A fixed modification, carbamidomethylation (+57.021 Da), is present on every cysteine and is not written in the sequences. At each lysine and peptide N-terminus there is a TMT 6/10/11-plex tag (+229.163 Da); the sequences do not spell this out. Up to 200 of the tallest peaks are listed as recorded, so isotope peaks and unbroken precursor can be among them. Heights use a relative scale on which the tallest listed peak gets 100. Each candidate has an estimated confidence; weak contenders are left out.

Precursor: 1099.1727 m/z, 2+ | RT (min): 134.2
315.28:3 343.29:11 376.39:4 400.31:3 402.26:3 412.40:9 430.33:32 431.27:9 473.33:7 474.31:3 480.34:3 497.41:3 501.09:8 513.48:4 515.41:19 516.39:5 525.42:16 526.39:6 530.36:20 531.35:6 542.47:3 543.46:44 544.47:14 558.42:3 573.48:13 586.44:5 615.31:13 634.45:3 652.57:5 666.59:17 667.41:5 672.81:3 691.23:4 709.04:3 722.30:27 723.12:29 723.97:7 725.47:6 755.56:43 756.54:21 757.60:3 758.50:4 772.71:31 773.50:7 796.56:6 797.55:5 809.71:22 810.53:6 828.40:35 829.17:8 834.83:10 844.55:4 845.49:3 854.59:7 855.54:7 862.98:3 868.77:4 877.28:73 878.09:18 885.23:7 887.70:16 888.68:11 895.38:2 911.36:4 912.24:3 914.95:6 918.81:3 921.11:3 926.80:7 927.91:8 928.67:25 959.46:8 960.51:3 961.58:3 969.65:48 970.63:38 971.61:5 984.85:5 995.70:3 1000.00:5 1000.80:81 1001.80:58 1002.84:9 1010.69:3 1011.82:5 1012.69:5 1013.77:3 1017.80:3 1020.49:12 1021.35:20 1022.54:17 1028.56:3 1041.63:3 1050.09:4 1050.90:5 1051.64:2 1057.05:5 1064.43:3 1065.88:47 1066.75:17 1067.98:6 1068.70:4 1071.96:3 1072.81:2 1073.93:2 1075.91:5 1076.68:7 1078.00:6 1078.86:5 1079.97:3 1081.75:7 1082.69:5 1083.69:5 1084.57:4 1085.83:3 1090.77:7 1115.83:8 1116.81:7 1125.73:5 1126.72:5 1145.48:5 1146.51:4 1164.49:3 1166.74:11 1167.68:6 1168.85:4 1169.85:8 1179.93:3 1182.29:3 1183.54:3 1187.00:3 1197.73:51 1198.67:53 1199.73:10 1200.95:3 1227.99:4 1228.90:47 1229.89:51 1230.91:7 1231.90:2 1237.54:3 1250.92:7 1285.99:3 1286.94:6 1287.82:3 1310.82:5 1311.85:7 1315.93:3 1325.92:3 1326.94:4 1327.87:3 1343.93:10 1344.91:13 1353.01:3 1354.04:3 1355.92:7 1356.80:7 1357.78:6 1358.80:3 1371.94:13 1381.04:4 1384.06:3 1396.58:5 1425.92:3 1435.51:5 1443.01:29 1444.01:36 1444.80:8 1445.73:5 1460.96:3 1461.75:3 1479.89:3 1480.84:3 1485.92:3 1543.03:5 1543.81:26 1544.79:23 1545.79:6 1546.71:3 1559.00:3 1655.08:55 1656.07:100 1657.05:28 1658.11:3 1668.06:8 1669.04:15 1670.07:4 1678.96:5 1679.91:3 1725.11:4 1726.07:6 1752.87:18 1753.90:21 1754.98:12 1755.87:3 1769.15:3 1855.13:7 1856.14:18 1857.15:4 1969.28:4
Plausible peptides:
1. ISIPDVDLDLKGPK, 99%
Chemical formula: C92[13C]12H176N19[15N]3O28
Calculated mass: 2196.3338 Da
Error: -1.3 ppm
Protein match: Neuroblast differentiation-associated protein AHNAK (AHNAK, Q09666)
Protein's organism: Homo sapiens
Observed mass: 2196.331 Da
Order taken from the database: P4-D5
Ion assignments: a1 = 315.28, b1 = 343.29, y1 = 376.39, b2-H2O = 412.40, b2 = 430.33, b2 13C = 431.27, y2 = 473.33, y2 13C = 474.31, a3 = 515.41, b3-H2O = 525.42, b3-H2O 13C = 526.39, y3 = 530.36, y3 13C = 531.35, b3 = 543.46, b3 13C = 544.47, y7^2 = 615.31, y9^2 = 722.30, b5 = 755.56, b5 13C = 756.54, y11^2 = 828.40, b11^2 = 834.83, b6 = 854.59, y4 = 887.70, y4 13C = 888.68, b7 = 969.65, y5 = 1000.80, y5 13C = 1001.80, y6 = 1115.83, y6 13C = 1116.81, b9 = 1197.73, y7 = 1228.90, b10 = 1310.82, y8-H2O = 1325.92, y8 = 1343.93, y9-NH3 = 1425.92, y9 = 1443.01, y11 = 1655.08, b11 = 1668.06, b12 = 1725.11, y13 = 1855.13

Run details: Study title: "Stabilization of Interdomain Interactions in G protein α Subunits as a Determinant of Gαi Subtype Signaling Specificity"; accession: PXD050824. This one is from Homo sapiens. Digestion: trypsin. Data were collected with CID fragmentation on Orbitrap Fusion. MS2 resolution: low (0.5 m/z tolerance).